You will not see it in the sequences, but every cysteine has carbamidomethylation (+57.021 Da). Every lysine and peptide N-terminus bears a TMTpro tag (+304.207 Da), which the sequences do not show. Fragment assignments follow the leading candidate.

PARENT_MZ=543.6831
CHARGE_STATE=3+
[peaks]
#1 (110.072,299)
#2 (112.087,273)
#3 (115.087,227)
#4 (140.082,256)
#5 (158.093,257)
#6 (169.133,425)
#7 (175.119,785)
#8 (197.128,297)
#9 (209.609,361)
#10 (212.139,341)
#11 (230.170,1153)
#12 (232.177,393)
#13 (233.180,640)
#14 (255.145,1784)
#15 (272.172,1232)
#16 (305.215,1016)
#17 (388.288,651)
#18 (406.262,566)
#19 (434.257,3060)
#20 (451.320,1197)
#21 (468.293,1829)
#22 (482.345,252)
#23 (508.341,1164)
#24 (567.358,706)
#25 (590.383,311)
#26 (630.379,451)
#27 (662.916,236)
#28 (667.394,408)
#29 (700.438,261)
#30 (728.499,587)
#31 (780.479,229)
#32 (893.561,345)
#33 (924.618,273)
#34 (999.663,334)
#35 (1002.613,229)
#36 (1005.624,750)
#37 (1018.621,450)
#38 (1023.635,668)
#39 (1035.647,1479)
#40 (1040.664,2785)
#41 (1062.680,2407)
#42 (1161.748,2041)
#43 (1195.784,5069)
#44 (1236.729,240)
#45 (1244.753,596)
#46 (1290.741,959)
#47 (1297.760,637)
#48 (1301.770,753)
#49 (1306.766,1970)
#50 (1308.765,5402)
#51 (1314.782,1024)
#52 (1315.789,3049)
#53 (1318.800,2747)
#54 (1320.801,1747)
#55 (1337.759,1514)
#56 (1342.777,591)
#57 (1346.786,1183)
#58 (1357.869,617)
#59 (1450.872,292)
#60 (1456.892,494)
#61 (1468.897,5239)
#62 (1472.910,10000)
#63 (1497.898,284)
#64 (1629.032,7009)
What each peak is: y1 175.119, y2 272.172, y4 468.293, y5 567.358, y6 999.663, y8 1195.784, b1 434.257, b3 630.379, b4 1062.680, b5 1161.748, b7 1357.869, y1-NH3 158.093, y2-NH3 255.145, a1 406.262, precursor 1629.032, int(PVKV) 728.499, int(PVKVPV) 924.618, imm R-NH3 112.087, intact tag 305.215
Top candidate: EPVKVPVPR - firm
Mods: only the fixed ones; Chemical formula: C63[13C]14H131N15[15N]4O18; Calculated monoisotopic mass: 1628.0271 Da; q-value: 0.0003; From protein: Titin (TTN, A0A9F5I8Y1); Order not shown by the fragments: P2-V3, P6-V7

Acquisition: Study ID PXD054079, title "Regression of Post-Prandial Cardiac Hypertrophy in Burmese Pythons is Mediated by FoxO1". The sample under study is from Python bivittatus. Recorded for this sample: material: heart ventricle tissue; mixed: pooled feeding timepoints (TMT multiplex). Digestion of the proteins employed trypsin. Measured on Q Exactive HF-X. Fragment m/z values are singly charged equivalents where a charge could be assigned, and as recorded otherwise.